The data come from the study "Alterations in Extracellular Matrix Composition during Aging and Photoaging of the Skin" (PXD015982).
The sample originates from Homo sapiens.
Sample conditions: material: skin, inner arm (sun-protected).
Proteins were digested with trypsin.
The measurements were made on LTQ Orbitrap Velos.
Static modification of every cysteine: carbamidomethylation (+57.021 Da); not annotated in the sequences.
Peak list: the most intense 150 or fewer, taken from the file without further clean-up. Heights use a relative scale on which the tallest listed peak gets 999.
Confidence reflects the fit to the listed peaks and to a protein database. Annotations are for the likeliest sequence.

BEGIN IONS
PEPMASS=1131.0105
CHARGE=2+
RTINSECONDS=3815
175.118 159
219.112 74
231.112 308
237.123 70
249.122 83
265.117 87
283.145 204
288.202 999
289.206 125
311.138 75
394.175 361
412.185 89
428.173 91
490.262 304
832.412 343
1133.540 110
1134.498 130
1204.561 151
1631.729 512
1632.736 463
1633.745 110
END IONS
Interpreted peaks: 175.12 = y1; 219.11 = internal-FA; 231.11 = b2-H2O; 237.12 = internal-TY-CO; 249.12 = b2; 265.12 = internal-TY; 283.15 = internal-YF-CO; 288.20 = y2; 289.21 = y2 13C; 311.14 = internal-YF; 394.18 = b3-H2O; 412.19 = b3; 490.26 = y4; 832.41 = y7; 1204.56 = y10; 1631.73 = y14; 1632.74 = y14 13C; 1633.75 = y14 13C2
Leading candidate: FTYFAPSNEAWDNLDSDIR (99%)
Mass error: -0.4 ppm
Bond coverage: 8 of 18
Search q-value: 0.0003
Protein match: Periostin (POSTN, Q15063)
Species: Homo sapiens
Neutral mass: 2260.006 Da
Peptide ends: one end was not made by the enzyme
Residues whose order the peaks leave open: F1-T2, F4-A5, P6-E9, A10-D12, N13-D15, S16-D17